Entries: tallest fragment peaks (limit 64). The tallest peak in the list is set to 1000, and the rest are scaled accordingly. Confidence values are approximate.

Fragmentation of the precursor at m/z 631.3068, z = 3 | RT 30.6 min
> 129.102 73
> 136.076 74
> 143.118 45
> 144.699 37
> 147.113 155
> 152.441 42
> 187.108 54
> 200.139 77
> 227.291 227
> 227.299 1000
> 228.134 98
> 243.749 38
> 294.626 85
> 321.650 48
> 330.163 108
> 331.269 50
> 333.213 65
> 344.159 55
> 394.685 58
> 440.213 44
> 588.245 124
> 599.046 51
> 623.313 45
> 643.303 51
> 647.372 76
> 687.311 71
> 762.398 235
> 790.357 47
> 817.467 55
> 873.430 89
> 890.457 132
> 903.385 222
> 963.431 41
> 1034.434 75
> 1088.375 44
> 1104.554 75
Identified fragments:
- y1-H2O, 129.102
- y1, 147.113
- y3, 333.213
- b5, 588.245
- b6-CH4SO, 623.313
- y6, 647.372
- b6, 687.311
- y7, 762.398
- y8-NH3, 873.430
- y8, 890.457
- b8, 903.385
- y10, 1104.554
Rank 1: PSQM[Oxidation]QVTDVQDNSISVK
Reliability: 80%
Close rivals: P[Oxidation]SQMQVTDVQDNSISVK (15%)
The peaks do not settle the modification site.
Source protein: Fibronectin (FN1, P02751)

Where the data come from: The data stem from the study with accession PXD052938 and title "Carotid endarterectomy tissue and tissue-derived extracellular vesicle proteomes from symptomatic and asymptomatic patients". Sample source (organism): Homo sapiens. The digesting enzyme was trypsin. The instrument in this experiment was Orbitrap Exploris 480; ions were fragmented by HCD.